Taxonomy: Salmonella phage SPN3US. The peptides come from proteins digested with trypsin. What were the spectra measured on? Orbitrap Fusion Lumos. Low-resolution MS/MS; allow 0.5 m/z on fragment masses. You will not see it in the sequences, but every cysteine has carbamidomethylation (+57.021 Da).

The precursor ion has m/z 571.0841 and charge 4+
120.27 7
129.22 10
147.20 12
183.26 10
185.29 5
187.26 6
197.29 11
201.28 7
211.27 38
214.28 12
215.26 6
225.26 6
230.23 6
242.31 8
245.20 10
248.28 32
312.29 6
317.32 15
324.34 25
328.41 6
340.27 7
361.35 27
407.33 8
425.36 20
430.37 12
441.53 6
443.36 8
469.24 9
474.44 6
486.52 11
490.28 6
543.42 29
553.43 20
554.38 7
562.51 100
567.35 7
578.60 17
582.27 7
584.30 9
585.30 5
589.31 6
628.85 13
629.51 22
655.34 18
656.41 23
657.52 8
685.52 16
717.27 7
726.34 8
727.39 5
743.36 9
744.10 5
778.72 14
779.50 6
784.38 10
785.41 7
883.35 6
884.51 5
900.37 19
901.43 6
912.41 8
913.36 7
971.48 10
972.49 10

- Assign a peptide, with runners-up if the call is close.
  KLLDNAAADLTAISGQKPLITK (99%)

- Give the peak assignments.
  129.22	y1-H2O
147.20	y1
214.28	a2
225.26	b2-NH3
230.23	y2-H2O
242.31	b2
248.28	y2
328.41	b6^2+
361.35	y3
474.44	y4
486.52	y9^2+
553.43	y5-H2O
567.35	b5-NH3
578.60	y11^2+
584.30	b5
628.85	y12^2+
655.34	b6
685.52	y13^2+
726.34	b7
743.36	y14^2+
778.72	y15^2+
912.41	b9
971.48	y9

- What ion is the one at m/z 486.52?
  The peak at m/z 486.52 belongs to y9^2+, i.e. the last 9 residues (SGQKPLITK), charge 2+.